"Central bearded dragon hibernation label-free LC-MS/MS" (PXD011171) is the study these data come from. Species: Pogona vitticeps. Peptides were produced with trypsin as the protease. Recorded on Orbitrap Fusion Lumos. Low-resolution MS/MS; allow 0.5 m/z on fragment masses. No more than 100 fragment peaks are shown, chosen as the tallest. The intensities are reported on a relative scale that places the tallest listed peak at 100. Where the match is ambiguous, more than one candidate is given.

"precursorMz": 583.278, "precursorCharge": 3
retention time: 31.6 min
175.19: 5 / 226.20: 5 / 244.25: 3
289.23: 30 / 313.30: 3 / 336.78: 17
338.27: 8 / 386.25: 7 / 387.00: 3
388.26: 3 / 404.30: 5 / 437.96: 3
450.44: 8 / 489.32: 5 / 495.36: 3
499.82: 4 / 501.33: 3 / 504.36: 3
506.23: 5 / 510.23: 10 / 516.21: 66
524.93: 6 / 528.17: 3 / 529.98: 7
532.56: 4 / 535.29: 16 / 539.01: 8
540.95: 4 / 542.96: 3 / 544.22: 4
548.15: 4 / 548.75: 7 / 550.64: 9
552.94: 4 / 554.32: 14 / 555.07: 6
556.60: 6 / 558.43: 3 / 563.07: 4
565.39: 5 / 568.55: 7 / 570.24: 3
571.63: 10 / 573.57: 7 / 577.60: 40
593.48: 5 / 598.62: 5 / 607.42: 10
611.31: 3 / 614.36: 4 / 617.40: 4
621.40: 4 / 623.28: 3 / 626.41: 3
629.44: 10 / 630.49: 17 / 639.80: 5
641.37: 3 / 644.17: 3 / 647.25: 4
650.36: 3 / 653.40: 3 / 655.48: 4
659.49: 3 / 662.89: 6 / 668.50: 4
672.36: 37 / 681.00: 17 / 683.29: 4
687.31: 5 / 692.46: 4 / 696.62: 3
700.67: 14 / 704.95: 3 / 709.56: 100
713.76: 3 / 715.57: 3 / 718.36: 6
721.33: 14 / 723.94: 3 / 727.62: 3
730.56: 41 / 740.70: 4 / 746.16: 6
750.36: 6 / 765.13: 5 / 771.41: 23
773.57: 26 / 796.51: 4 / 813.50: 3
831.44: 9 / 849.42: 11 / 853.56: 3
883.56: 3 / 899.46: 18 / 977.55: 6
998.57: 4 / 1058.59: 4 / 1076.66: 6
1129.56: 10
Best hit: SDKGTC[+57.0215]TVKVHMDNR
Est. probability: 0.99
Intensity explained: 62%
What each peak is: 289.23 y2, 336.78 y5²⁺, 388.26 b4, 404.30 y3, 450.44 y7²⁺, 499.82 y8²⁺, 516.21 y13³⁺, 535.29 y4, 539.01 b10²⁺, 550.64 y9²⁺, 554.32 y14³⁺, 577.60 precursor-H2O³⁺, 607.42 b11²⁺, 630.49 y10²⁺, 672.36 y5, 681.00 y11²⁺, 709.56 y12²⁺, 721.33 b13-H2O²⁺, 730.56 b13²⁺, 750.36 b7, 771.41 y6, 773.57 y13²⁺, 849.42 b8, 899.46 y7, 977.55 b9, 998.57 y8, 1058.59 b10-H2O, 1076.66 b10